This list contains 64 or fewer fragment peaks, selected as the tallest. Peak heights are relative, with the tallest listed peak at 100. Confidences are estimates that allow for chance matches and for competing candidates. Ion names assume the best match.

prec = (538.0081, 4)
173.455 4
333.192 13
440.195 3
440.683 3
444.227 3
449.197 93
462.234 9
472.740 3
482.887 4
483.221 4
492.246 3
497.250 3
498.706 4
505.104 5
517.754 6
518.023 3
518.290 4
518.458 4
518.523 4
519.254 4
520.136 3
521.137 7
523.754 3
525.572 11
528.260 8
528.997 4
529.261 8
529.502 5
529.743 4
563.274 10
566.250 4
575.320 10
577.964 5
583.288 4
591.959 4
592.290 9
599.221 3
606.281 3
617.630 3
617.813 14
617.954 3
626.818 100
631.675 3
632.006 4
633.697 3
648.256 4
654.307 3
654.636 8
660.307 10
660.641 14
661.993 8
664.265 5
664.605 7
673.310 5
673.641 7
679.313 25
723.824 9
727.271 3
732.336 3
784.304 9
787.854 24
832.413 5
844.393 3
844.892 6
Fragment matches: 333.192 = y2 +WK; 462.234 = y3 +E; 575.320 = y4 +I; 832.413 = y6 +EQ; 626.818 = y10++; 660.307 = y16+++; 679.313 = y17+++ +G; 449.197 = b8++; 566.250 = b10++ +PH; 723.824 = b13++ +SVE; 482.887 = b13+++; 787.854 = b14++ +Q; 525.572 = b14+++; 844.393 = b15++ +I; 606.281 = b16+++ +E; 444.227 = y3-H2O; 617.813 = y10-H2O++; 440.195 = b8-H2O++; 440.683 = b8-NH3++; 483.221 = b13+++ iso1; 660.641 = y16+++ iso1; 844.892 = b15++ iso1
Top hit: LGQC(+57.02)VSHDPHSVEQIEWK
Est. probability: 99%
Mods: carbamidomethylation on C4
Formula: C93H141N27O30S
Theoretical neutral mass: 2148.0058 Da
Protein: Tubulinyl-Tyr carboxypeptidase 1 (Vash1, Q8C1W1)
Protein positions: 269-286
Measured neutral mass: 2148.003 Da
Order not shown by the fragments: Q3-D8, P9-H10, S11-V12, W17-K18

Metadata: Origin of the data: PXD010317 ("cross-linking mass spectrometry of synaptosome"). The analysed material came from Mus musculus. Experimental condition: run type: fraction series; strain: C57BL/6; material: hippocampus; extract: synaptosome fraction; treatment: DSSO cross-linking; fraction: SCX fraction 18. Cleavage enzyme: trypsin. Spectra were recorded on LTQ Orbitrap Elite using CID fragmentation.